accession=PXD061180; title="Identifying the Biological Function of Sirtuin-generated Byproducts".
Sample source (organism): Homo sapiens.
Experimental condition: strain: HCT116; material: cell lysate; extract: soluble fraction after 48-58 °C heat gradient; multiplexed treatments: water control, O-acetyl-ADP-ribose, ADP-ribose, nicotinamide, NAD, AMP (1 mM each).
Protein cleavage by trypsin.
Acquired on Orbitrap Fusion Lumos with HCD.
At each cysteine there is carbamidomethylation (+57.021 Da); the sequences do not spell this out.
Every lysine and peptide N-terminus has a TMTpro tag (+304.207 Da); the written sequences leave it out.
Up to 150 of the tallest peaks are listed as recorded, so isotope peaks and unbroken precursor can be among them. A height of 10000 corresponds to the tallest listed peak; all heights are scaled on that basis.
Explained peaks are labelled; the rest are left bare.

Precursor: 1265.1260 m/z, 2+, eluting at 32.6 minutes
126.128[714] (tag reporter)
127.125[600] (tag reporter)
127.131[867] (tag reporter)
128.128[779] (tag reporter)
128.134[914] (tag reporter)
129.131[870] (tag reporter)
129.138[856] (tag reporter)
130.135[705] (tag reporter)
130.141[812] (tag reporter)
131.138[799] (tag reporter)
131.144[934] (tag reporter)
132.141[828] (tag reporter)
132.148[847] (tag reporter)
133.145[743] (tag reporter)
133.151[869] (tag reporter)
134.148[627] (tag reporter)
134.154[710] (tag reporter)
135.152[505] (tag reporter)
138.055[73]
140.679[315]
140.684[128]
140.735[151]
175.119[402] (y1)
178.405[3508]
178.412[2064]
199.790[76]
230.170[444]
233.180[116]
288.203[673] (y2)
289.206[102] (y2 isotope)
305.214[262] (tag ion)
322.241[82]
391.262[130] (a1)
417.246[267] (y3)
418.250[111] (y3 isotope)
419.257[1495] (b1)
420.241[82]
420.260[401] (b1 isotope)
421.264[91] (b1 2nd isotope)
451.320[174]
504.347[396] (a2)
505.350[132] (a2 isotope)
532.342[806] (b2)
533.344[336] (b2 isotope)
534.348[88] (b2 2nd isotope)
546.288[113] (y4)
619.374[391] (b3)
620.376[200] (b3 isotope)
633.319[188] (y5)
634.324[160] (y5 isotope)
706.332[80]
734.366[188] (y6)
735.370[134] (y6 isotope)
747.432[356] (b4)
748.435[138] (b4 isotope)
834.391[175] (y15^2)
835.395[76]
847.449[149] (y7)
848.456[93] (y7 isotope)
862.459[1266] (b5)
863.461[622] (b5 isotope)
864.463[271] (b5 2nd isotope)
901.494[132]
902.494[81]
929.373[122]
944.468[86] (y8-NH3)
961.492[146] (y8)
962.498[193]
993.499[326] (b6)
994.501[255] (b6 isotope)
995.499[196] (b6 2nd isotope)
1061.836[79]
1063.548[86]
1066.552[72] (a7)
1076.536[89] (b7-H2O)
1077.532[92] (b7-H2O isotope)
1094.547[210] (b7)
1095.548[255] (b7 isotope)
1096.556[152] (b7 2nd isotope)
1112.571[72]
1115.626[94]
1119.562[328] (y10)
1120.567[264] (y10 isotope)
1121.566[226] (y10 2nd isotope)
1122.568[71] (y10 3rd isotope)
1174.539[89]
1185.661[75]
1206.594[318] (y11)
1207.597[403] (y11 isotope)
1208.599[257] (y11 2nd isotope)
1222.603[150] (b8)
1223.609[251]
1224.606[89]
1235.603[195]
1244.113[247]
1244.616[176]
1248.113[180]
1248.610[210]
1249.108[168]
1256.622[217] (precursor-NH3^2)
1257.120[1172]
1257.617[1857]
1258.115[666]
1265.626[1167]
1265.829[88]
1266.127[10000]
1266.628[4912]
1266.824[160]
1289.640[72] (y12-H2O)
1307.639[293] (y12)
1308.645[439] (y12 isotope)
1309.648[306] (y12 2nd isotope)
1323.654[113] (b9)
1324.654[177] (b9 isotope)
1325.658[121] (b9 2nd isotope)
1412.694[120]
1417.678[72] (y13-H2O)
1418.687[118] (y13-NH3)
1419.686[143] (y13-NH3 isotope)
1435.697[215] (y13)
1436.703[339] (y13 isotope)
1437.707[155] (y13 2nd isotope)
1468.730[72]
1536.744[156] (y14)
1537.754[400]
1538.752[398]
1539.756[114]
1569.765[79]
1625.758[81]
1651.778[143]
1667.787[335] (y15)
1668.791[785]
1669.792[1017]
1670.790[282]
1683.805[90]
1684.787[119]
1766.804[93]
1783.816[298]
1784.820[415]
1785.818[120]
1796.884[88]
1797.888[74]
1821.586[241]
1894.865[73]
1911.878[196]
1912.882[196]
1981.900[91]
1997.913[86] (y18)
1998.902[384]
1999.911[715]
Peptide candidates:
1) NISQDMTQTSGTNLTSEELR (99%)
Mods: only the fixed ones
Molecular formula: C96[13C]7H174N28[15N]2O41S
Calculated monoisotopic mass: 2528.2349 Da
Precursor mass error: +1.0 ppm
Explained intensity: 46%
Protein: Ataxin-3 (ATXN3, P54252)
Location: 263-282
Taxon: Homo sapiens
Measured neutral mass: 2528.237 Da